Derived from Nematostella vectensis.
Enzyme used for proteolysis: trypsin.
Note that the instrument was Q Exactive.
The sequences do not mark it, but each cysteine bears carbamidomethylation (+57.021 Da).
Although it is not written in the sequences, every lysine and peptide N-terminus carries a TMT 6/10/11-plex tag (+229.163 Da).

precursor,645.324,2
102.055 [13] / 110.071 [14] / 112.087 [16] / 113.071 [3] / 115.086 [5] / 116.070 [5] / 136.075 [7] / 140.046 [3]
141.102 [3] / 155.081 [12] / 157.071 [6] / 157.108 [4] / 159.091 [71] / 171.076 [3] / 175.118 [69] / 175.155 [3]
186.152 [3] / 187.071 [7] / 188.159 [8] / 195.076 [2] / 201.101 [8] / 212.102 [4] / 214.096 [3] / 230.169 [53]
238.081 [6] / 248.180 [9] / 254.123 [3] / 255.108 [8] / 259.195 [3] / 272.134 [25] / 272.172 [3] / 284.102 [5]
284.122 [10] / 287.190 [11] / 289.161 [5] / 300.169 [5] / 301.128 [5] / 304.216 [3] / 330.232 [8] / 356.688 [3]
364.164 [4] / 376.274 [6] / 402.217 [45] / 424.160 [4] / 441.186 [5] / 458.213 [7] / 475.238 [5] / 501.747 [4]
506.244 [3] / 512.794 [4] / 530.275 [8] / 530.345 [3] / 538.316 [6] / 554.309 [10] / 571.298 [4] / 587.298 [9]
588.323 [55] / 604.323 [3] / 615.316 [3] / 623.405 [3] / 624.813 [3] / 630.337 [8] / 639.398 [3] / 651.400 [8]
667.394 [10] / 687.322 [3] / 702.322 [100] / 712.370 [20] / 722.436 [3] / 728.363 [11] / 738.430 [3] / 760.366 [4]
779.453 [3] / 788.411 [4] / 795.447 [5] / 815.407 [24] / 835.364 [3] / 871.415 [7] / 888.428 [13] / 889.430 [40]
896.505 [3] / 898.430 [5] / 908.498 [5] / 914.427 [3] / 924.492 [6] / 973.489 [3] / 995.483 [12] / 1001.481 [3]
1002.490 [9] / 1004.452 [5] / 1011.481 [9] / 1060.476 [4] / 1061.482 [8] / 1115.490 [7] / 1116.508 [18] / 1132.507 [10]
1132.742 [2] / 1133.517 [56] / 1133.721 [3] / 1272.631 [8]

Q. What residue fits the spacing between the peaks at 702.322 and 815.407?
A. Here the gap is 113.085, a match for leucine or isoleucine (L/I) with its residue mass of 113.084.

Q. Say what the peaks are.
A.
175.118: y1 +R
289.161: y2 +N
475.238: y3 +W
588.323: y4 +I
760.366: y6 +GD
888.428: y7 +Q
287.190: b1 +G
402.217: b2 +D
530.275: b3 +Q
587.298: b4 +G
702.322: b5 +D
815.407: b6 +I
1001.481: b7 +W
157.108: y1-H2O
272.134: y2-NH3
458.213: y3-NH3
571.298: y4-NH3
259.195: a1
973.489: a7
272.172: int(IW-CO)
300.169: int(IW)
301.128: int(WN)
112.087: immonium R-NH3
159.091: immonium W
230.169: whole tag

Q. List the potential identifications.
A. GDQGDIWNR
Conf.: near certain

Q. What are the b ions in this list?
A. b1, b2, b3, b4, b5, b6 and b7.

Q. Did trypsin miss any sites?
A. No site was missed.

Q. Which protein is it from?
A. MAM and LDL-receptor class A domain-containing protein (NEMVEDRAFT_v1g239043, A7RL31), residues 1425 to 1433.

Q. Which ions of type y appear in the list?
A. y1, y2, y3, y4, y6 and y7.